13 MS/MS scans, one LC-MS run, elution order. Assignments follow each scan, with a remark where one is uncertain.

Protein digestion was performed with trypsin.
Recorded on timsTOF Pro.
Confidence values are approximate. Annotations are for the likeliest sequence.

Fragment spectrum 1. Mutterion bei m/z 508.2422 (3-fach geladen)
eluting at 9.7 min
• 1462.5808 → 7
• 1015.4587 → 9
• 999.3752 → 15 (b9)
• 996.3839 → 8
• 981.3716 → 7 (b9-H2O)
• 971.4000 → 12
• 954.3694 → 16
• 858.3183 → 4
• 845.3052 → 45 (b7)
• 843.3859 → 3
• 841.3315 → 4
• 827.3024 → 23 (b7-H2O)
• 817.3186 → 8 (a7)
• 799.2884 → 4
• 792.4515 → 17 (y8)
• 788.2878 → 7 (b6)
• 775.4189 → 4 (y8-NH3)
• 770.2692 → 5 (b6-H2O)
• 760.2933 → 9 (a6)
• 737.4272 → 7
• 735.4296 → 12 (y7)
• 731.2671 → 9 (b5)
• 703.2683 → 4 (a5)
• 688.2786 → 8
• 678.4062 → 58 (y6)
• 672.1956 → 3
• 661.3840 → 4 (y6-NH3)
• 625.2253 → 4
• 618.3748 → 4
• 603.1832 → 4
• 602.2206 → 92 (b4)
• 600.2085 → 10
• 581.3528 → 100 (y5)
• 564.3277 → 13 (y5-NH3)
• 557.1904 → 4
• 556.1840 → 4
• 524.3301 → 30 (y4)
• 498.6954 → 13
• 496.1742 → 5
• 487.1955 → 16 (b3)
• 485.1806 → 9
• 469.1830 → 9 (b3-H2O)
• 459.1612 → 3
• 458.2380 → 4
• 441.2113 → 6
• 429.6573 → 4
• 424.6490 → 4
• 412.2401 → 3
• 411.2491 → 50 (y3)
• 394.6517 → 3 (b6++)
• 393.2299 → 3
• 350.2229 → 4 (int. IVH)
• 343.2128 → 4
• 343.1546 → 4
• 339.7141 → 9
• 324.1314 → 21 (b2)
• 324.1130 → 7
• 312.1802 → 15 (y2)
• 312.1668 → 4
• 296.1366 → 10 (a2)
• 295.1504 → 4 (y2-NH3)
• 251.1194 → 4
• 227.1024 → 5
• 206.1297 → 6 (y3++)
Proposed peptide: (cam)-HEYDEGGPGIVHR
Posterior probability: 45%
Competing matches: H(cam)EYDEGGPGIVHR, probability 15%; HE(cam)YDEGGPGIVHR, probability 15%
The peaks do not settle the modification site.

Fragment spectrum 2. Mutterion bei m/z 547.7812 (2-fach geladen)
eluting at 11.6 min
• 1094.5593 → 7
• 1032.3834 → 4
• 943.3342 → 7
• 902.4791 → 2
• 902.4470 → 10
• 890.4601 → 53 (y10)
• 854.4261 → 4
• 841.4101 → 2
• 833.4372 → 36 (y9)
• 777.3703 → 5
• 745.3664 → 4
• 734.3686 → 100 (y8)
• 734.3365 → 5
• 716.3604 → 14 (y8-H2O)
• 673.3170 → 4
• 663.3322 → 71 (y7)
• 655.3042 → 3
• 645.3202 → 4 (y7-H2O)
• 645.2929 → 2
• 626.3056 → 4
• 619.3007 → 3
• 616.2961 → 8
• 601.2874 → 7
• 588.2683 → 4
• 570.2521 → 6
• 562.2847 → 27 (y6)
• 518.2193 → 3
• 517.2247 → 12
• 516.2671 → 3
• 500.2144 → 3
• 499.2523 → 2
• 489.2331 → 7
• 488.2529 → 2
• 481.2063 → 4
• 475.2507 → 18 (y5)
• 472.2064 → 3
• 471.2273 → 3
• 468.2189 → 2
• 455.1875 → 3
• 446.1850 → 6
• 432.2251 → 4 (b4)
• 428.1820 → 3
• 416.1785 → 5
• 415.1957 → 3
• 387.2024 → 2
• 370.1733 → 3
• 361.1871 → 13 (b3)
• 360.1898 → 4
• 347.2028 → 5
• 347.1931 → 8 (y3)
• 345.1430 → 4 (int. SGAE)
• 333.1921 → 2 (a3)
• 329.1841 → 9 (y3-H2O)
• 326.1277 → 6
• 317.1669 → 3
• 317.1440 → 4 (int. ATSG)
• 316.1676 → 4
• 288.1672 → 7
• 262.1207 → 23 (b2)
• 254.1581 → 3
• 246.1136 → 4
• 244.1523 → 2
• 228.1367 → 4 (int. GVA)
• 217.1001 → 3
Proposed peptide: (cam)-FGVATSGAEAK
Posterior probability: 85%
Modified residues: carbamidomethylation on the N-terminus; Elemental formula: C47H75N13O17; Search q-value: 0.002

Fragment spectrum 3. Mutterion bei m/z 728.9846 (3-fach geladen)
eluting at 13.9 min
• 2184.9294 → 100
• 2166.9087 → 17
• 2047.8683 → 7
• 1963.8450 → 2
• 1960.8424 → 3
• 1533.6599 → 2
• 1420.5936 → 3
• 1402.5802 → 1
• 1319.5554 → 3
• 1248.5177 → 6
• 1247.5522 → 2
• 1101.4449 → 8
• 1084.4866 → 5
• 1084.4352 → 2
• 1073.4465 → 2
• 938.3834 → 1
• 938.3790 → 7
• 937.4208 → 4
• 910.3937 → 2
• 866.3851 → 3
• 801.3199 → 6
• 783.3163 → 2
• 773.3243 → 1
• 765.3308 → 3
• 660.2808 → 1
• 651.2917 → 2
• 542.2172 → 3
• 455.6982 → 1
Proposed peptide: unidentified

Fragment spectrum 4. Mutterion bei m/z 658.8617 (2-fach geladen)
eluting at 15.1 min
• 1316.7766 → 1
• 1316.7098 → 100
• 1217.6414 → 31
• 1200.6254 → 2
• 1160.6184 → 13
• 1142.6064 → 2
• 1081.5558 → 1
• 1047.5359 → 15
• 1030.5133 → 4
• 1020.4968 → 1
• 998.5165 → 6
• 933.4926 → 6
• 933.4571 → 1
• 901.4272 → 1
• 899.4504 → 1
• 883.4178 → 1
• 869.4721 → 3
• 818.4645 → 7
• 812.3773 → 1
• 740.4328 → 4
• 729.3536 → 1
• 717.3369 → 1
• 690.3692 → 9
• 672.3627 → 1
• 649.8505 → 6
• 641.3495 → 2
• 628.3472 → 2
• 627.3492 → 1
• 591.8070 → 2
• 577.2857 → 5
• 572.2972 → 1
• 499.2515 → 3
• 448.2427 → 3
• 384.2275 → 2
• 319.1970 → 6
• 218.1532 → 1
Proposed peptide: no confident match

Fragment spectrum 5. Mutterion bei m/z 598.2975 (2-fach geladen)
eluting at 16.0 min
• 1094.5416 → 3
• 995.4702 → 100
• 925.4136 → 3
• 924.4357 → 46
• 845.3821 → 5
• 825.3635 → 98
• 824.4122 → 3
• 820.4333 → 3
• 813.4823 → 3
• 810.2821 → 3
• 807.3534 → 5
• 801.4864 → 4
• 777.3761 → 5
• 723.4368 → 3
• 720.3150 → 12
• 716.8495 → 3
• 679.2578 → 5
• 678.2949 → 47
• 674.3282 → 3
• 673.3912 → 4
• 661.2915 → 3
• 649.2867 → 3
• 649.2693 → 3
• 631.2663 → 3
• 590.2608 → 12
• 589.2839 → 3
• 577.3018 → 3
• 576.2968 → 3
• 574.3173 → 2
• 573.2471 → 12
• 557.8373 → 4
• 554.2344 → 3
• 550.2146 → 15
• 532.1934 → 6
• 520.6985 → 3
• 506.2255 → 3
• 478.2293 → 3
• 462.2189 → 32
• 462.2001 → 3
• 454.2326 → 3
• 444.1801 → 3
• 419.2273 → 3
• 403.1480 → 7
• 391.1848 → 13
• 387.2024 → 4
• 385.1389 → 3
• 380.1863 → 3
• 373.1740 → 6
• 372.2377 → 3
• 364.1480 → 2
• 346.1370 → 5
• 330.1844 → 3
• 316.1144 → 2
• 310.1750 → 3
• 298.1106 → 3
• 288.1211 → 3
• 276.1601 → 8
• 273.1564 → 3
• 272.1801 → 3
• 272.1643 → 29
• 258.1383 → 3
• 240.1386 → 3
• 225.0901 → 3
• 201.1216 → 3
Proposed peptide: no peptide assigned

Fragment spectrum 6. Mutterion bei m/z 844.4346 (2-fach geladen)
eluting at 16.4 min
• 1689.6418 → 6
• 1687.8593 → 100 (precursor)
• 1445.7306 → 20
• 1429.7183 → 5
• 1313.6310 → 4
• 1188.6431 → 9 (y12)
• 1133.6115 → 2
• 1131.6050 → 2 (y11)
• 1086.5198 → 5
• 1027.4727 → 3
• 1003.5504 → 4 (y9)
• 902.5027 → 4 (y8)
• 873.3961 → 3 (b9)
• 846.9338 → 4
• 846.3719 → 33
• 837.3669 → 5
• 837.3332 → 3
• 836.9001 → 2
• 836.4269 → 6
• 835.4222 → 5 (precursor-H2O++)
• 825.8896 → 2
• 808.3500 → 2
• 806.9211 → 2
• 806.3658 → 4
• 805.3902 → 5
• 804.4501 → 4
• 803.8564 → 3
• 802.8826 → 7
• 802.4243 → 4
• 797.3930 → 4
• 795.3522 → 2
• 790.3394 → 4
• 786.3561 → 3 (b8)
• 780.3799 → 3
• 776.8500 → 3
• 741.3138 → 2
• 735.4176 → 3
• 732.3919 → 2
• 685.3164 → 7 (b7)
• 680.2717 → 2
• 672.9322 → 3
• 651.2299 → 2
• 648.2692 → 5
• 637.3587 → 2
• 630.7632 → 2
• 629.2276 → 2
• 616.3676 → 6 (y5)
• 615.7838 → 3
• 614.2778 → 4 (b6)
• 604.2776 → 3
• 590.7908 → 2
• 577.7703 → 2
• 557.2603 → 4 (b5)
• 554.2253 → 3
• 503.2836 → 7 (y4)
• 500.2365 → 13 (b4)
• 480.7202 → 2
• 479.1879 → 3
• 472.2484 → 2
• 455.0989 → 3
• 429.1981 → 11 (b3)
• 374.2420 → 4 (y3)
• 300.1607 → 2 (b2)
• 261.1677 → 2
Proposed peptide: (cam)-LEEAGGATSAQIELNK
Posterior probability: 50%
Competing matches: LEE(cam)AGGATSAQIELNK, probability 20%
The peaks do not settle the modification site.

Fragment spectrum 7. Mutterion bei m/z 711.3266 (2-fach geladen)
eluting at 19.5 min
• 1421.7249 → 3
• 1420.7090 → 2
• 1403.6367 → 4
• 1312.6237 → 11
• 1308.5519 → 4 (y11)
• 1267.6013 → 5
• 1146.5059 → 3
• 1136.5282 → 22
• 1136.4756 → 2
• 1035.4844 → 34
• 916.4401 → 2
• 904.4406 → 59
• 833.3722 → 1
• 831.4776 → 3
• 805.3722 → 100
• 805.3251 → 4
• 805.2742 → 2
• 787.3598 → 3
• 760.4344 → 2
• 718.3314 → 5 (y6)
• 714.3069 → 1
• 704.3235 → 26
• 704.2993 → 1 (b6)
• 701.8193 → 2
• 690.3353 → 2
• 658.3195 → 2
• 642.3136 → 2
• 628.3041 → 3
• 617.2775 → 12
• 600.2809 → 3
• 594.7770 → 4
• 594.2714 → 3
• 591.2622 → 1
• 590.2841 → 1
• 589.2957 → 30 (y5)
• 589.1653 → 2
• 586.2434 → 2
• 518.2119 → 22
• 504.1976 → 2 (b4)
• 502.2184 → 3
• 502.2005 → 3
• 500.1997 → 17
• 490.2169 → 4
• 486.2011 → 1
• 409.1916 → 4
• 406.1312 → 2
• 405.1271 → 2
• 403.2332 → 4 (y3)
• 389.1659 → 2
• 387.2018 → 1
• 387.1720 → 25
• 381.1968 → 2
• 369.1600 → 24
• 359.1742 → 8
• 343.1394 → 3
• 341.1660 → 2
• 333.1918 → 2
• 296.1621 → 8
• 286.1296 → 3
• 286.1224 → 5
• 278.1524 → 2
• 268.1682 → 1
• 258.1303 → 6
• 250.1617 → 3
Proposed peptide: LC(cam)T(-h2o)M(ox)VTEGEVER
Posterior probability: 25%
Competing matches: LC(cam)TM(ox)VT(-h2o)EGEVER, probability 15%
The peaks do not settle the modification site.

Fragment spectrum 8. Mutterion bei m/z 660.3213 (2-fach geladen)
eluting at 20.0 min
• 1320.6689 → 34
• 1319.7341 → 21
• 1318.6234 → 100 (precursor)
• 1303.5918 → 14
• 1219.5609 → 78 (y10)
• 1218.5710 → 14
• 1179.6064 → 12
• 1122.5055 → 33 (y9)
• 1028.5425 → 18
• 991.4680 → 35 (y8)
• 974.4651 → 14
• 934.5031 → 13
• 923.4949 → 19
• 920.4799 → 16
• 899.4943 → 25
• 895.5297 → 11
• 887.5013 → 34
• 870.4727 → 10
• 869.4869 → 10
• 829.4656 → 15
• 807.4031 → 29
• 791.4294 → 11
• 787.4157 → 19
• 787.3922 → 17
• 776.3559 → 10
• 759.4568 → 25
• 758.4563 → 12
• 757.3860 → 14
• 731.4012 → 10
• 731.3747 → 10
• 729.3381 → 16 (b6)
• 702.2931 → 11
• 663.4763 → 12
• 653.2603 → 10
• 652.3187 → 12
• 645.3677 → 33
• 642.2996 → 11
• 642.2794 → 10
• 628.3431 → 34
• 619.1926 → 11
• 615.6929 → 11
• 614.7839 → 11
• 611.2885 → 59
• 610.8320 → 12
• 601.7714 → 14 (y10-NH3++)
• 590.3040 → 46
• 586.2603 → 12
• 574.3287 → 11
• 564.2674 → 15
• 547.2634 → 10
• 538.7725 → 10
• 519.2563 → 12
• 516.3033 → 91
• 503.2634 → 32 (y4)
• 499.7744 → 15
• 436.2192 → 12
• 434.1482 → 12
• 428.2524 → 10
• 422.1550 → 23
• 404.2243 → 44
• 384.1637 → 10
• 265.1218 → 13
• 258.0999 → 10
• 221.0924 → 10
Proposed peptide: VPMTNWSPC(cam)VK with an M+1 precursor
Posterior probability: 99%
Modified residues: carbamidomethylation on C9; Elemental formula: C58H91N15O16S2; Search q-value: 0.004

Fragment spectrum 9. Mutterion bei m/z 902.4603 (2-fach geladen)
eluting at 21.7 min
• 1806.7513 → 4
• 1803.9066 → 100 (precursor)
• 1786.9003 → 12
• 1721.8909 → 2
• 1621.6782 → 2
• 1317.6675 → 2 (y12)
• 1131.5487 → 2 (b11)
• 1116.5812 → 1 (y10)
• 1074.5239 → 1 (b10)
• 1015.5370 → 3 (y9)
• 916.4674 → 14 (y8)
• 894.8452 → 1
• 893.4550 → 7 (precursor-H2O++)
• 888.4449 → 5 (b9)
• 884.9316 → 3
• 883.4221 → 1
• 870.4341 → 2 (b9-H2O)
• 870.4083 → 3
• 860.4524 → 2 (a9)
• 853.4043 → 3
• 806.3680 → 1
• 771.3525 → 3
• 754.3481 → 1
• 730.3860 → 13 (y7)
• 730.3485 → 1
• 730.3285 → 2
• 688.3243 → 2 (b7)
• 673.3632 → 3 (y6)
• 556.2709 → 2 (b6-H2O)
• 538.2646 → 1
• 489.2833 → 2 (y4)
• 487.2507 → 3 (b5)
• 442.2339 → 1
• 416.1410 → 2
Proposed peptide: QGTSLSNTVWGPSSNIR
Posterior probability: 90%
Modified residues: none; Elemental formula: C76H122N24O27; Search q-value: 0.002

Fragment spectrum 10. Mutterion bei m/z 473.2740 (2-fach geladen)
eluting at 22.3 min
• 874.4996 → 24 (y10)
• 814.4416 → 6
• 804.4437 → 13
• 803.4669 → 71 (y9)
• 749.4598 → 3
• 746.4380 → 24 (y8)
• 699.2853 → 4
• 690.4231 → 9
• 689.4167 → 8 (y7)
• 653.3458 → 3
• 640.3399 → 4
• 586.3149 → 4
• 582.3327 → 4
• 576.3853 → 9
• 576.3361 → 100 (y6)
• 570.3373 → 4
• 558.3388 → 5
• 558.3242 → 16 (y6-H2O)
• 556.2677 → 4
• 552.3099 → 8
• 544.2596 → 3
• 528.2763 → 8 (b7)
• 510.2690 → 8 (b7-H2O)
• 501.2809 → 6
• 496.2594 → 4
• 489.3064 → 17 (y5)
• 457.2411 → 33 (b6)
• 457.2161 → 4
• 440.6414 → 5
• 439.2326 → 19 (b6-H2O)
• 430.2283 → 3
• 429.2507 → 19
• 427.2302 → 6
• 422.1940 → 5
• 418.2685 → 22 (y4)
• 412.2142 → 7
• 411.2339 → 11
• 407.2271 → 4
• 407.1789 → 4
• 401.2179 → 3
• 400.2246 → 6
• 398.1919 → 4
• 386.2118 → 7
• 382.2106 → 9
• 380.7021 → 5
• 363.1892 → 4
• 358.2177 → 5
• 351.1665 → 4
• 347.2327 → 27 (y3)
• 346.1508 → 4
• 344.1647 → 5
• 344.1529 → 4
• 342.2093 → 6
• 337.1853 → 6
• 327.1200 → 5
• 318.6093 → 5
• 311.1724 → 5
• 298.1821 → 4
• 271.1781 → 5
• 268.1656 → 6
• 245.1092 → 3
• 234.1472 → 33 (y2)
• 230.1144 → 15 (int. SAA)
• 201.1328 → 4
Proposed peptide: AAGGISAAISK
Posterior probability: 99%
Modified residues: none; Elemental formula: C40H72N12O14; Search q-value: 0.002

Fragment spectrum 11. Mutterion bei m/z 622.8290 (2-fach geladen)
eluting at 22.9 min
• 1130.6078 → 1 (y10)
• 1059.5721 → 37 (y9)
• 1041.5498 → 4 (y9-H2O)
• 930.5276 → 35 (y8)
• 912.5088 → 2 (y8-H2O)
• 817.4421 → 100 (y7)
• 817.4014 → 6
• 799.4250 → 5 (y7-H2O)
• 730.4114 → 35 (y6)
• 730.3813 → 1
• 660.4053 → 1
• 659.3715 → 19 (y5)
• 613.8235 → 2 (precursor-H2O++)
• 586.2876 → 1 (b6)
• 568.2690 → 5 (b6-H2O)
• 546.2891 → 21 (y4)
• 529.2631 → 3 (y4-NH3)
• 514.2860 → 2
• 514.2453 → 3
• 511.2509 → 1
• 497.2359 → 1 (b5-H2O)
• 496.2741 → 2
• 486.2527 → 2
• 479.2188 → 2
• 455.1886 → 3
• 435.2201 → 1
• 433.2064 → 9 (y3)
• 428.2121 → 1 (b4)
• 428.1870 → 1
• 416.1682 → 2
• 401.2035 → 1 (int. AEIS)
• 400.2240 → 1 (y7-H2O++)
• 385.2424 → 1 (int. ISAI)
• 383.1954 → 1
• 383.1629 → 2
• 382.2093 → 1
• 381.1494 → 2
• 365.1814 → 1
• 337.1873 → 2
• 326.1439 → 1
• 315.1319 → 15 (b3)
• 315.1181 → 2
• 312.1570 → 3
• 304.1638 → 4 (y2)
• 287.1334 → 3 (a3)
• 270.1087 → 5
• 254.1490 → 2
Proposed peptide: (cam)-GAEISAILEER
Posterior probability: 85%
Modified residues: carbamidomethylation on the N-terminus; Elemental formula: C52H89N15O20; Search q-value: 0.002

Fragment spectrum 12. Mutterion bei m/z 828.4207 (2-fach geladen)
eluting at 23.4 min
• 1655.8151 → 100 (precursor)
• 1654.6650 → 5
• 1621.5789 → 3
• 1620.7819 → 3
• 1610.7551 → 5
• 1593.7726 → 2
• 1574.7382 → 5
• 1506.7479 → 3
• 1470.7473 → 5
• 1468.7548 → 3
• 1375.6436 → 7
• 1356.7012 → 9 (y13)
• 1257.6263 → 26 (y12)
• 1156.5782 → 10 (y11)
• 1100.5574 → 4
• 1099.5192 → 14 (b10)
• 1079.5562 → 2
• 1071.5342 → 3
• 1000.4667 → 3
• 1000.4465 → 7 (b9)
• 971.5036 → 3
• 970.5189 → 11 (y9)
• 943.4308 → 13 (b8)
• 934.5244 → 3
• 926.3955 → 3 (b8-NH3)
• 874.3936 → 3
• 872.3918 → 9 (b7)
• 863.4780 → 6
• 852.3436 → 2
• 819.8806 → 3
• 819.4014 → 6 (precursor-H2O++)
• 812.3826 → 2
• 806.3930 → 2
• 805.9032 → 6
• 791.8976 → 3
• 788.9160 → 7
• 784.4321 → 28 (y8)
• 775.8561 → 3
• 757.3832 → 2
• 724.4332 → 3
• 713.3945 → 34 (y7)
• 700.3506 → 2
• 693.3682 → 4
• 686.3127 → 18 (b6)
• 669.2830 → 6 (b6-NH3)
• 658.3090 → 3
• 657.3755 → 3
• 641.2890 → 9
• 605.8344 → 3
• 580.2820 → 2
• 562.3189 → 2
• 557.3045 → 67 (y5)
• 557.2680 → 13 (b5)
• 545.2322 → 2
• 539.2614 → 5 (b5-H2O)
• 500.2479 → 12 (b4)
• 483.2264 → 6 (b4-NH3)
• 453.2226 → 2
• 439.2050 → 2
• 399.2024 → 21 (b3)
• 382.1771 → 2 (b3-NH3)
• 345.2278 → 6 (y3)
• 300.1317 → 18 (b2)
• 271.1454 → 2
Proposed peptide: (cam)-NQVTGEWAGVPDVAR
Posterior probability: 40%

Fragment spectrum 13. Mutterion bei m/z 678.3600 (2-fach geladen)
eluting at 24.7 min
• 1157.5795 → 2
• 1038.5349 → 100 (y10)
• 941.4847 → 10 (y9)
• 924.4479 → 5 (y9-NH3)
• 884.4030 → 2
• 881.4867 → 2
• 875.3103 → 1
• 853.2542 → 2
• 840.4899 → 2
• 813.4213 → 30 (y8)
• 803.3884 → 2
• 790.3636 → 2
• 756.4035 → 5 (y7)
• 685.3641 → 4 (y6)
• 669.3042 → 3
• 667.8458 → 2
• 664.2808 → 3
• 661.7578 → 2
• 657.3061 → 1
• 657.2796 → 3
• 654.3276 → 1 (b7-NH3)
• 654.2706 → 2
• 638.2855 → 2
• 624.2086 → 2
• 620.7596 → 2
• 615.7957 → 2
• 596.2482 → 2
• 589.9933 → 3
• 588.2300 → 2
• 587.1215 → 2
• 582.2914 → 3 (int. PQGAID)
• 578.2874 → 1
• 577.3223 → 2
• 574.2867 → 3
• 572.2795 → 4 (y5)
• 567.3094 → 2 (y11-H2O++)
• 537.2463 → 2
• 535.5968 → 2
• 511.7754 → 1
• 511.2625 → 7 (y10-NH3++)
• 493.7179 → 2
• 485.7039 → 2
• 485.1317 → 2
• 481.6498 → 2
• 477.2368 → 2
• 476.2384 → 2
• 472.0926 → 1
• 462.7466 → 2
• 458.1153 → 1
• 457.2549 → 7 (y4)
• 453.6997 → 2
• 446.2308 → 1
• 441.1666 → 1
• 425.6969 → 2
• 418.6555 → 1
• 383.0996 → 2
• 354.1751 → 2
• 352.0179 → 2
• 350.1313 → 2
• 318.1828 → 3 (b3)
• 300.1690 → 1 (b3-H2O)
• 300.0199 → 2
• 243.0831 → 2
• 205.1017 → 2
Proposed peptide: FGIPQGAIDS(-h2o)VNR
Posterior probability: 80%